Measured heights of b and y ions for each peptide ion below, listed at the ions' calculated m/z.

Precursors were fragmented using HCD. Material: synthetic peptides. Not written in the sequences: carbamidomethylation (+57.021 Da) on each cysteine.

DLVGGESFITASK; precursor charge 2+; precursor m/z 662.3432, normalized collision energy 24
147.113[180] <y1>
229.118[1000] <b2>
234.145[114] <y2>
305.182[64] <y3>
328.187[330] <b3>
385.208[108] <b4>
406.230[139] <y4>
470.243[58] <y9²⁺>
548.288[620] <y11²⁺>
753.414[200] <y7>
882.457[137] <y8>
939.478[187] <y9>
996.500[877] <y10>
1095.568[268] <y11>

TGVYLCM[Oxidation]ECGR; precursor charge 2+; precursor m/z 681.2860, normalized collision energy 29
159.076[322] <b2>
175.119[248] <y1>
232.140[91] <y2>
258.145[758] <b3>
392.171[148] <y3>
414.643[169] <y6²⁺>
421.208[216] <b4>
471.186[140] <y7²⁺>
521.214[157] <y4>
552.717[402] <y8²⁺>
602.251[218] <y9²⁺>
668.249[198] <y5>
828.280[1000] <y6>
941.364[751] <y7>
1104.427[709] <y8>

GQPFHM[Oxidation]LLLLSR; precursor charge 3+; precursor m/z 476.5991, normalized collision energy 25
175.119[11] <y1>
186.087[189] <b2>
188.121[2] <y3²⁺>
244.663[9] <y4²⁺>
262.151[30] <y2>
283.140[2] <b3>
375.235[74] <y3>
414.197[10] <b7²⁺>
431.265[4] <y7²⁺>
470.739[12] <b8²⁺>
488.319[134] <y4>
499.794[175] <y8²⁺>
573.329[52] <y9²⁺>
601.403[42] <y5>
621.855[1000] <y10²⁺>
714.487[31] <y6>
827.387[4] <b7>
861.523[35] <y7>
940.471[7] <b8>
998.582[19] <y8>

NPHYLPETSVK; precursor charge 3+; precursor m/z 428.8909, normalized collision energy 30
147.113[358] <y1>
212.103[45] <b2>
217.634[14] <y4²⁺>
246.181[157] <y2>
256.616[39] <b4²⁺>
330.682[839] <y6²⁺>
333.213[226] <y3>
349.162[377] <b3>
361.685[40] <b6²⁺>
434.261[691] <y4>
512.225[435] <b4>
537.285[70] <y9²⁺>
563.304[404] <y5>
585.811[263] <y10²⁺>
625.309[383] <b5>
660.356[1000] <y6>
773.440[24] <y7>
936.504[64] <y8>

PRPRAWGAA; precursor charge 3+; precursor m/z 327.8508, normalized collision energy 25
161.092[39] <y2>
254.161[51] <b2>
289.680[20] <b5²⁺>
382.719[14] <b6²⁺>
411.230[1000] <b7²⁺>
446.749[821] <b8²⁺>
821.453[29] <b7>

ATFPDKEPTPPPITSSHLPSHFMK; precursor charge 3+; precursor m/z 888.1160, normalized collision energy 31
147.113[201] <y1>
173.092[111] <b2>
278.153[170] <y2>
417.213[33] <b4>
425.222[183] <y3>
443.719[44] <b8²⁺>
498.758[35] <y8²⁺>
542.769[56] <b10²⁺>
562.281[80] <y4>
591.295[59] <b11²⁺>
636.314[98] <y11²⁺>
649.313[45] <y5>
660.335[40] <b6>
696.364[31] <b13²⁺>
741.382[133] <y13²⁺>
746.365[804] <y6>
789.378[323] <b7>
789.909[541] <y14²⁺>
790.404[452] <b15²⁺>
838.435[1000] <y15²⁺>
859.449[240] <y7>
886.430[33] <b8>
888.959[310] <y16²⁺>
937.485[126] <y17²⁺>
958.991[54] <b18²⁺>
987.478[364] <b9>
996.508[93] <y8>
1083.540[88] <y9>
1084.531[73] <b10>
1119.563[44] <b21²⁺>
1123.567[51] <y20²⁺>
1170.572[146] <y10>
1172.094[84] <y21²⁺>
1181.584[34] <b11>
1271.620[189] <y11>
1384.704[65] <y12>
1481.757[276] <y13>
1578.810[190] <y14>
1579.800[117] <b15>
1675.862[33] <y15>

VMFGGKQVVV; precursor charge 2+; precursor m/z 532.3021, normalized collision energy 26
118.086[203] <y1>
217.155[248] <y2>
231.116[615] <b2>
374.694[73] <b7²⁺>
378.185[46] <b3>
417.248[83] <y8²⁺>
424.228[223] <b8²⁺>
435.206[17] <b4>
444.282[17] <y4>
473.763[50] <b9²⁺>
482.768[43] <y9²⁺>
492.228[17] <b5>
620.323[62] <b6>
629.398[58] <y6>
686.420[326] <y7>
748.381[333] <b7>
833.488[984] <y8>
847.449[1000] <b8>
946.518[256] <b9>
964.528[82] <y9>

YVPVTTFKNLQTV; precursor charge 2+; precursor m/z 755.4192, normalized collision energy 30
118.086[156] <y1>
219.134[959] <y2>
263.139[568] <b2>
347.193[95] <y3>
360.192[136] <b3>
460.277[105] <y4>
526.293[85] <y9²⁺>
624.353[621] <y11²⁺>
673.888[71] <y12²⁺>
702.414[300] <y6>
849.483[140] <y7>
950.531[280] <y8>
1051.578[1000] <y9>
1150.647[121] <y10>
1247.699[491] <y11>

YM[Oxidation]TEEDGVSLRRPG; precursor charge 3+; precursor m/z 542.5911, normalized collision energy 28
173.092[8] <y2>
299.693[2] <y5²⁺>
311.106[98] <b2>
329.193[4] <y3>
343.209[5] <y6²⁺>
412.154[14] <b3>
421.254[197] <y8²⁺>
478.767[49] <y9²⁺>
543.289[202] <y10²⁺>
607.810[158] <y11²⁺>
658.334[1000] <y12²⁺>
727.341[3] <b12²⁺>
731.851[148] <y13²⁺>